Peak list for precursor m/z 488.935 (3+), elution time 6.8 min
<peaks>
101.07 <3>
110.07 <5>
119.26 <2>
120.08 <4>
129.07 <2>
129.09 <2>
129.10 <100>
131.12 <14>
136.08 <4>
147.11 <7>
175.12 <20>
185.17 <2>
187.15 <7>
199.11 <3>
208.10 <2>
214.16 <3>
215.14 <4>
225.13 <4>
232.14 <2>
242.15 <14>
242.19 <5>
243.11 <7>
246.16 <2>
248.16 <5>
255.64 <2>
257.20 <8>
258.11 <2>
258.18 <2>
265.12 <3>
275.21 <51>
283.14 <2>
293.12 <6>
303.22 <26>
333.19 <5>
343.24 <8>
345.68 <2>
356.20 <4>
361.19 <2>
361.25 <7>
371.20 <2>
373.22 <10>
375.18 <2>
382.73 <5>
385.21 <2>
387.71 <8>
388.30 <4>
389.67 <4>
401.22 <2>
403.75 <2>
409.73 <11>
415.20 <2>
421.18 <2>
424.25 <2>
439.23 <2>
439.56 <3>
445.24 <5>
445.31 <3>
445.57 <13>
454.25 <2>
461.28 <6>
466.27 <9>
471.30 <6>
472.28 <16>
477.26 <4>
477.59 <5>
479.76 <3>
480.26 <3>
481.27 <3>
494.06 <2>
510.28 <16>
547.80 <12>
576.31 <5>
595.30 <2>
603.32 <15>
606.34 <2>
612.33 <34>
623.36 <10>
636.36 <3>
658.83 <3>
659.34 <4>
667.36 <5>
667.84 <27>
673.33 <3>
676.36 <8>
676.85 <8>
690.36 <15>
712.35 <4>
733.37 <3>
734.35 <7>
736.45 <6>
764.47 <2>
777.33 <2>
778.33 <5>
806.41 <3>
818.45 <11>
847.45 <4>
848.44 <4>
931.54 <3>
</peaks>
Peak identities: y1 +R 175.12; y2 +G 232.14; y3 +T 333.19; y4 +K 461.28; y5 +D 576.31; y6 +N 690.36; y6++ 345.68; y7 +K 818.45; y7++ 409.73; y8 +I 931.54; y8++ 466.27; y9++ +Y 547.80; y10++ +E 612.33; y11++ +Q 676.36; b2 +LQ 242.15; b3 +E 371.20; y6-NH3 673.33; y7-NH3++ 401.22; y10-H2O++ 603.32; y11-H2O++ 667.36; y11-NH3++ 667.84; b2-NH3 225.13; a2 214.16; imm(Q) 101.07; imm(Y) 136.08
Hits: {"LQEYIKNDKTGR": "99%"}
Modified residues: none | Formula: C63H105N19O21 | Matched intensity: 31% | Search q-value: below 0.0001
Probable second peptide in the scan: GGQLIHPTR, 2+, precursor 489.78. Ions: b3 243.11; b4 356.20; y3 373.22; y4 510.28; b6 606.34; y5 623.36; y6 736.45

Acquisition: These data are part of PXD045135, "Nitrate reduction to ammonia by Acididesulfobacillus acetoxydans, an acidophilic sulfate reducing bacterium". Sampled organism(s): Acididesulfobacillus acetoxydans. Cells sonicated, proteins reduced, alkylated, captured by protein aggregation capture, trypsin digested, C8 cleanup; nanoLC EASY-nLC1000 C18 50 min gradient, Orbitrap Exploris 480 DDA, MaxQuant LFQ. The sample: strain: DSM 29876; material: cells; medium: anoxic basal medium with glycerol and yeast extract; time: mid-exponential phase; treatment: nitrate as electron acceptor (20 mM nitrate). For digestion, trypsin was used. Spectra were acquired by HCD fragmentation; the instrument was Orbitrap Exploris 480.